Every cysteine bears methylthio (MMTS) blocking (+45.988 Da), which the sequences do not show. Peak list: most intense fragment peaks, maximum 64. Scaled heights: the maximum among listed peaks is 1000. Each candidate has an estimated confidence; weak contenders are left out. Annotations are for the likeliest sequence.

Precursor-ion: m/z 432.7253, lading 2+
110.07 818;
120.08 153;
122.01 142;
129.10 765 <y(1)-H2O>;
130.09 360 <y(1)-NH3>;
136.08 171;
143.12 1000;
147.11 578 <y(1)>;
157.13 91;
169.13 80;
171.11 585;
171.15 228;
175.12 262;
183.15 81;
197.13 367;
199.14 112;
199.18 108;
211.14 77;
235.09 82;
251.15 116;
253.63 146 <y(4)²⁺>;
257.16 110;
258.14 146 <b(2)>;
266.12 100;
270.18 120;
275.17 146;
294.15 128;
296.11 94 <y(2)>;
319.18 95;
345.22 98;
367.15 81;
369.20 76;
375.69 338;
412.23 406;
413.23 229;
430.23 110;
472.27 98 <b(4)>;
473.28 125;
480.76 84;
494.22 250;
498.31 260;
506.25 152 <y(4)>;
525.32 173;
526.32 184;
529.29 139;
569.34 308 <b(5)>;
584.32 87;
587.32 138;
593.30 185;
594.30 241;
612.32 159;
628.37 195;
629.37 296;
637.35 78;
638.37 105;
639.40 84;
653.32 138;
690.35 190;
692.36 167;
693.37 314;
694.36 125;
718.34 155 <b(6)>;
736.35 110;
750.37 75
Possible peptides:
1. EKTIPCK, 0.60
2. something else, 0.40

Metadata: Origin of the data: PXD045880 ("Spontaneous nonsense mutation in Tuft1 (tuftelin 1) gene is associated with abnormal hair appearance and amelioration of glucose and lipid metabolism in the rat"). The analysed material came from Rattus norvegicus. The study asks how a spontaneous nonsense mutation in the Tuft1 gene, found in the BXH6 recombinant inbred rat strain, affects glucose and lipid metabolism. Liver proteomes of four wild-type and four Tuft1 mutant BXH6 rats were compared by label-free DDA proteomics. Experimental condition: strain: BXH6 recombinant inbred; material: liver; genotype: Tuft1 nonsense mutant. Protein digestion was performed with trypsin. The instrument in this experiment was Orbitrap Exploris 480; ions were fragmented by HCD.